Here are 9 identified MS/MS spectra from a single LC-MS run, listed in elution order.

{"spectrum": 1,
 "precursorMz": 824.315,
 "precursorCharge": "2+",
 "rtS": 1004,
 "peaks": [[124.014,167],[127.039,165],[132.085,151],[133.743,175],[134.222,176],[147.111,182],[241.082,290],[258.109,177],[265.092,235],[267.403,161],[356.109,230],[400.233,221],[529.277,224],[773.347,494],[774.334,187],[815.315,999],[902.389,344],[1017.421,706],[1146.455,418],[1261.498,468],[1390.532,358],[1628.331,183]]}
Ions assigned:
400.23	y3 +RQP
529.28	y4 +E
773.35	y6 +DE
902.39	y7 +E
1017.42	y8 +D
1146.46	y9 +E
1261.50	y10 +D
1390.53	y11 +E
258.11	b2 +QE
241.08	b2-NH3
815.32	precursor-H2O 2+
Match: QEEDEDEDEERQP (high)
Monoisotopic mass: 1646.6180 Da
Organism: Pisum sativum
Neutral mass: 1646.615 Da

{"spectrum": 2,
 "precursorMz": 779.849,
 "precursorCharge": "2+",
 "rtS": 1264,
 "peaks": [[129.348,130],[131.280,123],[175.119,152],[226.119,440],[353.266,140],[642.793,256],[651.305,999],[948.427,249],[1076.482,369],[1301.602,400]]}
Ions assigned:
175.12	y1 +R
948.43	y7
1076.48	y8 +Q
1301.60	y10 +PQ
651.31	y10 2+
642.79	y10-NH3 2+
226.12	QP internal
Match: EQPQQNEC[Carbamidomethyl]QLER (fairly high)
Monoisotopic mass: 1557.6842 Da
Neutral mass: 1557.683 Da

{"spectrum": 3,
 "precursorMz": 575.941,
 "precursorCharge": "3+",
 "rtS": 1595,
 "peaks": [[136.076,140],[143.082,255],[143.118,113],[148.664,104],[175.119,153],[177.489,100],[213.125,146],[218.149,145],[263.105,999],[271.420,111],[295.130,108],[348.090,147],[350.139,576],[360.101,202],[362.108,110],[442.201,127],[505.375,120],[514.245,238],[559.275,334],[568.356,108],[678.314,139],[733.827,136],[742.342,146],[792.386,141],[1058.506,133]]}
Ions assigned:
218.15	y2 +AK
559.28	y5 +PED
1058.51	y10
678.31	y12 2+ +C[Carbamidomethyl]H
742.34	y13 2+ +Q
143.08	b2 +AA
733.83	y13-NH3 2+
Match: AAVQC[Carbamidomethyl]HPAM[Oxidation]LAPEDAK with an M+1 precursor (fairly high)
Monoisotopic mass: 1723.8022 Da
Organism: Aspergillus oryzae
Neutral mass: 1724.801 Da (M+1 peak)

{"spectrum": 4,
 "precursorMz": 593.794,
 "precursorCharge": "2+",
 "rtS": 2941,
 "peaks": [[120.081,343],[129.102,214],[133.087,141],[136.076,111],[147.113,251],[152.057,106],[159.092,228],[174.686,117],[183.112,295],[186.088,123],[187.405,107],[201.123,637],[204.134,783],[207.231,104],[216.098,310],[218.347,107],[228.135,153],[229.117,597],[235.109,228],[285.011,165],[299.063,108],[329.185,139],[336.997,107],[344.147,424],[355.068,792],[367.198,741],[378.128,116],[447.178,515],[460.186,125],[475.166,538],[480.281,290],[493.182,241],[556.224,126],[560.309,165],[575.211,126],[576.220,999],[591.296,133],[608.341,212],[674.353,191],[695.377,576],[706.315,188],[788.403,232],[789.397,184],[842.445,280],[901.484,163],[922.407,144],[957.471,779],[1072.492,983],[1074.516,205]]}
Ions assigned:
147.11	y1 +K
204.13	y2 +G
367.20	y3 +Y
480.28	y4 +I
608.34	y5 +Q
695.38	y6 +S
842.45	y7 +F
957.47	y8 +D
1072.49	y9 +D
229.12	b2 +ID
344.15	b3 +D
706.32	b6 +FSQ
129.10	y1-H2O
201.12	a2
216.10	SQ internal
235.11	FS internal
329.19	SQI internal
378.13	DDF internal
120.08	immonium F
136.08	immonium Y
Match: IDDFSQIYGK with an M+1 precursor (high)
Monoisotopic mass: 1184.5714 Da
Organism: Aspergillus oryzae
Neutral mass: 1185.573 Da (M+1 peak)

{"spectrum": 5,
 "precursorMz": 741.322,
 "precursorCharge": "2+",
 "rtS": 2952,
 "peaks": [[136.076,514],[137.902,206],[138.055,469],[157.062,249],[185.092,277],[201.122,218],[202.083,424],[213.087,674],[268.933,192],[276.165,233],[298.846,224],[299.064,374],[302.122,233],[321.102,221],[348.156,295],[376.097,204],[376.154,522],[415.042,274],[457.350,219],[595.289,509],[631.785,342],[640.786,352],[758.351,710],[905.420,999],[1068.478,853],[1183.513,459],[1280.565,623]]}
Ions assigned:
276.17	y2 +TR
595.29	y4 +TW[Dioxidation]
758.35	y5 +Y
905.42	y6 +F
1068.48	y7 +Y
1183.51	y8 +D
1280.57	y9 +P
640.79	y9 2+
202.08	b2 +SN
631.79	y9-H2O 2+
185.09	PD-CO internal
213.09	PD internal
376.15	PDY internal
136.08	immonium Y
Match: SNPDYFYTW[Dioxidation]TR (fairly high)
Monoisotopic mass: 1480.6259 Da
Organism: Aspergillus oryzae
Neutral mass: 1480.629 Da

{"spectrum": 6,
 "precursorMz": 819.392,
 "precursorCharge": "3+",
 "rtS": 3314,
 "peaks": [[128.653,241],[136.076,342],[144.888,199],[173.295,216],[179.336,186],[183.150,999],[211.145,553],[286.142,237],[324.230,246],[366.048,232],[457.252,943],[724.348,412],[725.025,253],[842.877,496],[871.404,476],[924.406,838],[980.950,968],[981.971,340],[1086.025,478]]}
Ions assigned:
457.25	y4
871.40	y9
842.88	y16 2+
924.41	y17 2+ +Y
980.95	y18 2+ +I
1086.03	y20 2+ +PI
724.35	y20 3+
286.14	b3 +DGI
183.15	IP-CO internal
211.15	IP internal
324.23	IPI internal
136.08	immonium Y
Match: DGIPIIYAGQEQHYAGGNDPANR (fairly high)
Monoisotopic mass: 2455.1516 Da
Neutral mass: 2455.154 Da

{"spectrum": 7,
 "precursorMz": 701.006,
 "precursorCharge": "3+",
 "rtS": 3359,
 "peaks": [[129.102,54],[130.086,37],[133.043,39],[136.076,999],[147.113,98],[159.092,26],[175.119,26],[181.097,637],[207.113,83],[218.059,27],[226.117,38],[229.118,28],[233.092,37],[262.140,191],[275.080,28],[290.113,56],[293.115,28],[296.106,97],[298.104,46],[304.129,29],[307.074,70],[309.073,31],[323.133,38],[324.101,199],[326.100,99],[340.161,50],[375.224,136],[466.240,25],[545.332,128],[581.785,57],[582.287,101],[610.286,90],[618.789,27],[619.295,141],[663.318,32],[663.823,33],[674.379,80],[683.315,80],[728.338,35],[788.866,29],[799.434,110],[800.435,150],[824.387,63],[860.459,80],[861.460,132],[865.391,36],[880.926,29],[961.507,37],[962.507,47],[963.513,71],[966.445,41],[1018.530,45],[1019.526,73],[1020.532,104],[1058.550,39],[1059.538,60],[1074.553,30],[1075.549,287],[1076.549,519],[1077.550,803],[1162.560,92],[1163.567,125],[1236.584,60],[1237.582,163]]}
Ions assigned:
175.12	y1 +R
466.24	y3 +YQ
728.34	y5 +FD
865.39	y6 +H
966.45	y7 +T
1162.56	y9 +PV
581.79	y9 2+
663.32	y10 2+ +Y
340.16	b3 +NPQ
323.13	b3-NH3
136.08	immonium Y
582.29	y9 2+ M+1
663.82	y10 2+ M+1
1163.57	y9 M+1
Match: NPQIASYYPVTHFDYQR with an M+2 precursor (fairly high)
Monoisotopic mass: 2097.9908 Da
Organism: Aspergillus oryzae
Neutral mass: 2099.996 Da (M+2 peak)

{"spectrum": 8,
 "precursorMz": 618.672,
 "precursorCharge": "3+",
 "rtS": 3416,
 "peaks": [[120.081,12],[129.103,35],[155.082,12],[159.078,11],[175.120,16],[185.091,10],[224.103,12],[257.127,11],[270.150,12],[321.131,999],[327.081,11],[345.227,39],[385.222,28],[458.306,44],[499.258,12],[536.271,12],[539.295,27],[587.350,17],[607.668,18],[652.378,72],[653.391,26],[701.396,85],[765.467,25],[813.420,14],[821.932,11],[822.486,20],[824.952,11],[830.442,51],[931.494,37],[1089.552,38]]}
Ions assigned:
175.12	y1 +R
345.23	y3 +GL
458.31	y4 +L
587.35	y5 +E
701.40	y6 +N
830.44	y7 +E
931.49	y8 +T
1089.55	y10 +GT
385.22	b3 +KQQ
539.30	b5 +PG
270.15	b5 2+
652.38	b6 +L
765.47	b7 +L
822.49	b8 +G
813.42	y7-NH3
536.27	y10-H2O 2+
120.08	b2-H2O 2+
Match: KQQPGLLGTTENELGLR (high)
Monoisotopic mass: 1853.0007 Da
Organism: Aspergillus oryzae
Neutral mass: 1852.994 Da

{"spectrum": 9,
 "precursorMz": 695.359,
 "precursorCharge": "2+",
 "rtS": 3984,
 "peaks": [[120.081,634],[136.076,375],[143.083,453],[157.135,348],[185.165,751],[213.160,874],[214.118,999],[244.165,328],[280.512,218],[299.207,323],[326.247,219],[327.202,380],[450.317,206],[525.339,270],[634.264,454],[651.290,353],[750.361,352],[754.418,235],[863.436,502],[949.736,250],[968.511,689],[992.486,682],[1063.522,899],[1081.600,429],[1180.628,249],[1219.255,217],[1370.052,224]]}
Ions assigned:
651.29	y5
750.36	y6 +V
863.44	y7 +L
992.49	y8 +E
1063.52	y9 +A
143.08	b2 +AA
214.12	b3 +A
327.20	b4 +L
634.26	y5-NH3
299.21	a4
185.17	LV-CO internal
213.16	LV internal
Match: AAALAELVW[Dioxidation]SGNR (fairly high)
Monoisotopic mass: 1388.7048 Da
Organism: Aspergillus oryzae
Neutral mass: 1388.703 Da

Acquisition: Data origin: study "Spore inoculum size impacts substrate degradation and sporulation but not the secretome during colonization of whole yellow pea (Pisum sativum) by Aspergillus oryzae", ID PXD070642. Species in the dataset: Lathyrus oleraceus and Aspergillus oryzae RIB40. The study asks how spore inoculum size affects solid-state fermentation of whole yellow pea by Aspergillus oryzae, grown for 7 days. Aqueous extracts of colonized peas from different inoculum sizes were compared by secretome proteomics, alongside enzyme assays, colonization, biomass loss and sporulation. Aqueous extracts of colonized peas; SDC lysis, TCEP/CAA reduction-alkylation, Lys-C/trypsin digestion, C18 cleanup; nanoLC C18 85 min gradient, Orbitrap Exploris 480 DDA HCD, technical triplicates. Recorded for this sample: material: aqueous extract of colonized pea; time: 7 days; medium: whole yellow pea (solid-state fermentation). Cleaved with trypsin. The peptides were measured on Orbitrap Exploris 480.